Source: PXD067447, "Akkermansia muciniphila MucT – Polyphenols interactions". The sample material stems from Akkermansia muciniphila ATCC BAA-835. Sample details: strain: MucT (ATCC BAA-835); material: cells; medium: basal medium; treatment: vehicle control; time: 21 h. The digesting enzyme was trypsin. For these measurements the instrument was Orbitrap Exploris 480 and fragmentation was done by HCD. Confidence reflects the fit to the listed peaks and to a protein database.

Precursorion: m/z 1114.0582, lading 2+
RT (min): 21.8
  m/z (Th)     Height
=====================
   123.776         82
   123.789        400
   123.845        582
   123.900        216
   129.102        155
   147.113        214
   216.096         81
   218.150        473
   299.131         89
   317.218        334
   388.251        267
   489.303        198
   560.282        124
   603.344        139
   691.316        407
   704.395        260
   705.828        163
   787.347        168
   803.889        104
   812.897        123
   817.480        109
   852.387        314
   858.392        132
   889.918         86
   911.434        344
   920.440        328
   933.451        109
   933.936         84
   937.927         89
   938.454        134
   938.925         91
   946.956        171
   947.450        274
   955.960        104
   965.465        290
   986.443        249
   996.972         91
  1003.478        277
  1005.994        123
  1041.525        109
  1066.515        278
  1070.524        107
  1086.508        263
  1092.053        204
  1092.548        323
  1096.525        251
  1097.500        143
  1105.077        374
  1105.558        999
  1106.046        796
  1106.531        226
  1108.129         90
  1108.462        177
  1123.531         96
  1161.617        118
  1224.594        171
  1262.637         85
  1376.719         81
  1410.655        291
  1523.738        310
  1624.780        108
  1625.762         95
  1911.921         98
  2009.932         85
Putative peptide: NSTTRYELTGTGEITNTAVAK (prob. 0.90)
Elemental formula: C93H155N27O36
Monoisotopic mass: 2226.1128 Da
Precursor error: -4.9 ppm
Explained intensity: 53%
Bond coverage: 14 of 20
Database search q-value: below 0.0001
Protein: Outer membrane autotransporter barrel domain protein (Amuc_1537, B2ULH1)
Fragment ions:
129.102 y1-H2O
147.113 y1
216.096 int(TN)
218.150 y2
317.218 y3
388.251 y4
489.303 y5
560.282 b5
603.344 y6
704.395 y7
705.828 b13^2+
803.889 b15-H2O^2+
812.897 b15^2+
817.480 y8
852.387 b7
911.434 b17-H2O^2+
920.440 b17^2+
946.956 b18-H2O^2+
947.450 b8-H2O
955.960 b18^2+
965.465 b8
996.972 b19-NH3^2+
1066.515 b9
1105.077 parent-H2O^2+
1105.558 parent-NH3^2+
1123.531 b10
1161.617 y12
1224.594 b11
1410.655 b13
1523.738 b14
1624.780 b15